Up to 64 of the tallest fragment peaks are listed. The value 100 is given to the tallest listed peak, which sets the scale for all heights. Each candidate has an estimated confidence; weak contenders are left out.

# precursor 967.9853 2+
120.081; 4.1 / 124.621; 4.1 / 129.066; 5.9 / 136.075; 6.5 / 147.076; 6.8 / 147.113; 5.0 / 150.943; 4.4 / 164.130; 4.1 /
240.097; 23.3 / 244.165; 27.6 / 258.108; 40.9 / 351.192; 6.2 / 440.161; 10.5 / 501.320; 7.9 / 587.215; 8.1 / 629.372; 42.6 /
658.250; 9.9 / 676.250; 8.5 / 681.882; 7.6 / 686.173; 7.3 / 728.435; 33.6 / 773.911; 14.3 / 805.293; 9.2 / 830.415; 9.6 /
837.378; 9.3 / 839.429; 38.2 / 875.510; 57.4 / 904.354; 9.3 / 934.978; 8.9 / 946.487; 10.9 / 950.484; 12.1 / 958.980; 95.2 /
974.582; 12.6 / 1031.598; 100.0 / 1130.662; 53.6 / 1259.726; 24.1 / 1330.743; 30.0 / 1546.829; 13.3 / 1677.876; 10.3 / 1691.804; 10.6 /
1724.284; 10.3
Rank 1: EQMSEAEVGVFVQRLRG, highly likely
Chemical formula: C82H135N25O27S; Theoretical neutral mass: 1933.9680 Da; Mass error: -6.2 ppm; Intensity explained: 81%; Cleavages seen: 11 of 16; Source protein: Enoyl-CoA hydratase domain-containing protein 2, mitochondrial (ECHDC2, Q86YB7); Location: 100-116; Species: Homo sapiens; Observed mass: 1933.956 Da; Residues whose order the peaks leave open: E1-Q2, S4-E5, R14-G17
Peak identities:
y4: 501.320
y5: 629.372
y6: 728.435
y7: 875.510
y8: 974.582
y9: 1031.598
y10: 1130.662
y11: 1259.726
y12: 1330.743
y14: 1546.829
y14++: 773.911
y15: 1677.876
y15++: 839.429
b2: 258.108
b6: 676.250
b7: 805.293
b8: 904.354
y15-H2O++: 830.415
b2-H2O: 240.097
b5-H2O: 587.215
b6-H2O: 658.250
parent-H2O++: 958.980
imm F: 120.081

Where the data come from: In terms of species, the sample is from Homo sapiens. Fragmentation technique: HCD.